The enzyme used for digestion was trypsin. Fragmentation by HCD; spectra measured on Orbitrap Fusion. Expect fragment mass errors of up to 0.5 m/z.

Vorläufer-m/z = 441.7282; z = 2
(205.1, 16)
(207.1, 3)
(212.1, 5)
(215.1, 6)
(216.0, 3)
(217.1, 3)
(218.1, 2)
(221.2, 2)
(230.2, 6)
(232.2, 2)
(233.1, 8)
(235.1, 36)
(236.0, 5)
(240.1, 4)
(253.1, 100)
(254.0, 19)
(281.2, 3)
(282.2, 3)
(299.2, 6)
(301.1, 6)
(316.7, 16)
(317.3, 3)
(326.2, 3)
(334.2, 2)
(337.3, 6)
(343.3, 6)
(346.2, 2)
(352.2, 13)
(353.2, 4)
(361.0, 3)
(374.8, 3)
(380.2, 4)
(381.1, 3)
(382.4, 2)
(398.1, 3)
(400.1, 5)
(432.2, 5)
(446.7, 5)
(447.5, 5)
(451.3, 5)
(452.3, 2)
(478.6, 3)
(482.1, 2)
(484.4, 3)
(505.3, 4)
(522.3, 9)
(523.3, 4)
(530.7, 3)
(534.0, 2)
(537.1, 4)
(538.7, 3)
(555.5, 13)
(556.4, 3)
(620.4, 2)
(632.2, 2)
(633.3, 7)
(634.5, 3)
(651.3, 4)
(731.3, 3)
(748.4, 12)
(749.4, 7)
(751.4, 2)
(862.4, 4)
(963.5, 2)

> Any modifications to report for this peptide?
No, none.

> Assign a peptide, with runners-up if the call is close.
{"MTQAVVPH": "99%"}

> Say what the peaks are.
253.1	y2
352.2	y3
451.3	y4
522.3	y5
751.4	y7
233.1	b2
432.2	b4
235.1	y2-H2O
334.2	y3-H2O
633.3	y6-NH3
215.1	b2-H2O
205.1	a2
353.2	y3 M+1
523.3	y5 M+1

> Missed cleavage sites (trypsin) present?
Count: 0.

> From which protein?
Similarity to dehydrogenase (Q9FJP5), residues 119 to 126; it is shared, with other genes numbering 9.